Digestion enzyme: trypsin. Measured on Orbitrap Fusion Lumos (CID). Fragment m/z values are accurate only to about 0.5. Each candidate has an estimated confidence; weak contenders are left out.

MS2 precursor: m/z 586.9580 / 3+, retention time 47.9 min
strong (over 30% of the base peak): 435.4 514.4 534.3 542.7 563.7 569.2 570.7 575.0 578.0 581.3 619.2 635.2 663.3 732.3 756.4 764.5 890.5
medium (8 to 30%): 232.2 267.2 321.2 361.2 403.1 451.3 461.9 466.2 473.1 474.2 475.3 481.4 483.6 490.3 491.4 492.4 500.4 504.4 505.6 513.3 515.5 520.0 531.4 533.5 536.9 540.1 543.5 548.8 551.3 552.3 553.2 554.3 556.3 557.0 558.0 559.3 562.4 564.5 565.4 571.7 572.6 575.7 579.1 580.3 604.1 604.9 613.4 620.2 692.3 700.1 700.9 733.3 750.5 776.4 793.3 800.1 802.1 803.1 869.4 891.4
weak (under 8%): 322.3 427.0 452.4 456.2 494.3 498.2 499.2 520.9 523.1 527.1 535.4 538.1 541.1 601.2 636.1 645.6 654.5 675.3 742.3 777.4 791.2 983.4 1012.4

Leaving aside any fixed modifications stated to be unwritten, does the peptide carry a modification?
Yes, this peptide carries a TMTpro tag on the N-terminus.

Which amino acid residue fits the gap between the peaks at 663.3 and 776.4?
That is a gap of 113.1, so it matches leucine or isoleucine (L/I) (residue mass 113.1).

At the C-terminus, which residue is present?
It is arginine (R).

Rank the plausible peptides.
  [TMTpro]-NDELNHLEEEGR	99%

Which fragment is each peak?
232.2 [y2] | 361.2 [y3] | 435.4 [y7++] | 490.3 [y4] | 491.4 [y4 M+1] | 492.4 [y8++] | 514.4 [b6++] | 534.3 [b2] | 535.4 [b2 M+1] | 548.8 [y9++] | 570.7 [b7++] | 581.3 [p-H2O+++] | 601.2 [y5-H2O] | 613.4 [y10++] | 619.2 [y5] | 620.2 [y5 M+1] | 663.3 [b3] | 700.1 [b9++] | 732.3 [y6] | 733.3 [y6 M+1] | 764.5 [b10++] | 776.4 [b4] | 777.4 [b4 M+1] | 869.4 [y7] | 890.5 [b5] | 891.4 [b5 M+1] | 983.4 [y8]

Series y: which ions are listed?
y2, y3, y4, y5, y6, y7, y8, y9 and y10.